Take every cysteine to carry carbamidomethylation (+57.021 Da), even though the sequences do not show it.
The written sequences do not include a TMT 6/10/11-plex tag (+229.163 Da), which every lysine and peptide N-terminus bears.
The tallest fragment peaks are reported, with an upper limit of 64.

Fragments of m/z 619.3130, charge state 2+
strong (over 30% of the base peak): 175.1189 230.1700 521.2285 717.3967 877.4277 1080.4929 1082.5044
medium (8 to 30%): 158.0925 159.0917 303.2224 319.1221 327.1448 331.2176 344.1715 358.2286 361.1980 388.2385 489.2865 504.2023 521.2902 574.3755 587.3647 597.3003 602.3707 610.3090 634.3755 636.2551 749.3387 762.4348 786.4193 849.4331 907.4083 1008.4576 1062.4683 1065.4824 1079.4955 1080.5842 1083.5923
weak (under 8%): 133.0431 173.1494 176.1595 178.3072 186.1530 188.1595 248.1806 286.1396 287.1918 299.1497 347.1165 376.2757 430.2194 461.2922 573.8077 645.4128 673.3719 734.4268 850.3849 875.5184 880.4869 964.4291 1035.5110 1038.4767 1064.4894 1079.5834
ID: TGTLDCWR [0.99]
Modifications: only the fixed ones; Precursor mass error: -0.8 ppm; Cleavages seen: 7 of 7; Neutral mass: 1236.611 Da; Termini: one end was not made by the enzyme; Residues the ladder does not order: none
Fragment assignments: 521.23: y3; 717.40: b5; 230.17: tag ion; 175.12: y1; 877.43: b6; 159.09: imm W; 489.29: b3; 907.41: y7; 849.43: a6; 602.37: b4; 344.17: y2-NH3; 331.22: b1; 319.12: int. CW-CO; 361.20: y2; 303.22: a1; 388.24: b2; 504.20: y3-NH3; 158.09: y1-NH3; 610.31: p-H2O²⁺; 574.38: a4; 749.34: y5; 636.26: y4; 461.29: a3; 347.12: int. CW; 133.04: imm C(cam); 850.38: y6

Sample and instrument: Organism(s): Mus musculus. Experimental condition: material: jejunal tissue. The peptides result from digestion with trypsin. The fragmentation method was HCD, and the measurements were made on Orbitrap Fusion Lumos.